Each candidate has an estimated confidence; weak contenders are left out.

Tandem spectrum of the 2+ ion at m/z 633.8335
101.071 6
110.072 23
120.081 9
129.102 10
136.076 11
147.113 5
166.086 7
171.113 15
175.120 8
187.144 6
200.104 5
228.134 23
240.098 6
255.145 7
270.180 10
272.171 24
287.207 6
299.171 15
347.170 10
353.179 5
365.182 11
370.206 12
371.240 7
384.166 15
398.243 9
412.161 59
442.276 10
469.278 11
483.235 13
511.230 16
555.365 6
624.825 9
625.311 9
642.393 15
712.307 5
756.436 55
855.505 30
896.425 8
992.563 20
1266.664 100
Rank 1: [-17.0265]-QYHVNSLAVPR - 0.99
Modified residues: cyclisation to pyroglutamate on the N-terminus
Chemical formula: C57H87N17O16
Calculated mass: 1265.6517 Da
Bonds covered: 9 of 10
Precursor neutral mass: 1265.652 Da
Residues whose order the peaks leave open: Q1-Y2
Interpreted peaks: 101.07 = imm. Q, 110.07 = imm. H, 136.08 = imm. Y, 171.11 = internal AV, 175.12 = y1, 255.15 = y2-NH3, 272.17 = y2, 370.21 = y7-NH3 2+, 371.24 = y3, 384.17 = a3, 412.16 = b3, 442.28 = y4, 483.24 = a4, 511.23 = b4, 555.37 = y5, 624.83 = precursor-H2O 2+, 642.39 = y6, 712.31 = b6, 756.44 = y7, 855.51 = y8, 896.43 = b8, 992.56 = y9, 1266.66 = precursor

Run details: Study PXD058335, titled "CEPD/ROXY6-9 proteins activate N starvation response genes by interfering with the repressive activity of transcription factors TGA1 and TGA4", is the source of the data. The material is from Arabidopsis thaliana. Experimental condition: strain: Col-0; material: root; treatment: biotin 150 µM, 1 h; extract: streptavidin pull-down of biotinylated proteins. Cleaved with trypsin. The instrument in this experiment was Q Exactive HF. Peaks come from MaxQuant's processed lists, in which most multiply charged fragments are given as 1+.